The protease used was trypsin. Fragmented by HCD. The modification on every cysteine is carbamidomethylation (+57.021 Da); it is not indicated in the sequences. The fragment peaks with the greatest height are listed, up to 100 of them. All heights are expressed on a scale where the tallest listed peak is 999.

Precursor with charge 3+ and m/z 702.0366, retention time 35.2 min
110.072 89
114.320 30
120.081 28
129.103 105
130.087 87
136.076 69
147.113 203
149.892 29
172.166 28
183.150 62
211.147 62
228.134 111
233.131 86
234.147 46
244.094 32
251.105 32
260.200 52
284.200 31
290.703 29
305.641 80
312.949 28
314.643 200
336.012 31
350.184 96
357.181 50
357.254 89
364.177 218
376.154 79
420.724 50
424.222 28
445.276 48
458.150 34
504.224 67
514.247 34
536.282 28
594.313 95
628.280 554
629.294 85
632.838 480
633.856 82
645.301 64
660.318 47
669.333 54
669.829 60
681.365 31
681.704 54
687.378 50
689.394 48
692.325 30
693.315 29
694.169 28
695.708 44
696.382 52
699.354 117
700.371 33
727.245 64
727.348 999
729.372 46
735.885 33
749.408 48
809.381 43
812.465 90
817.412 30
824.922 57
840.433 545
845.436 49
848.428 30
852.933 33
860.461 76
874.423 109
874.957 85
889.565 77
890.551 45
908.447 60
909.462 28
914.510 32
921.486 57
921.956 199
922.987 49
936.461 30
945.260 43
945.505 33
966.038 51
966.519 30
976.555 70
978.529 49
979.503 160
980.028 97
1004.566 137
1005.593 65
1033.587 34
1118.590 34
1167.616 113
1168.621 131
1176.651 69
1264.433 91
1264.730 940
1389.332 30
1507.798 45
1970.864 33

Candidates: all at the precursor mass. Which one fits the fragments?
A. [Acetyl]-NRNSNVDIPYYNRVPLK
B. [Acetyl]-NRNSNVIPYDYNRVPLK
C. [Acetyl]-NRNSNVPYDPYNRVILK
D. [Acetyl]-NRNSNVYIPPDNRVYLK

B, [Acetyl]-NRNSNVIPYDYNRVPLK.

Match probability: 99%
Fragment assignments: 129.103 [y1-H2O] | 130.087 [y1-NH3] | 136.076 [Imm-Y] | 147.113 [y1] | 260.200 [y2] | 305.641 [b5-H2O²⁺] | 314.643 [b5²⁺] | 357.254 [y3] | 364.177 [b6²⁺] | 376.154 [internal PYD] | 420.724 [b7²⁺] | 514.247 [b4] | 628.280 [b5] | 632.838 [y10²⁺] | 689.394 [y11²⁺] | 699.354 [a6] | 727.348 [b6] | 840.433 [b7] | 874.423 [b14²⁺] | 979.503 [b16²⁺] | 1004.566 [y8] | 1167.616 [y9] | 1168.621 [y9+i]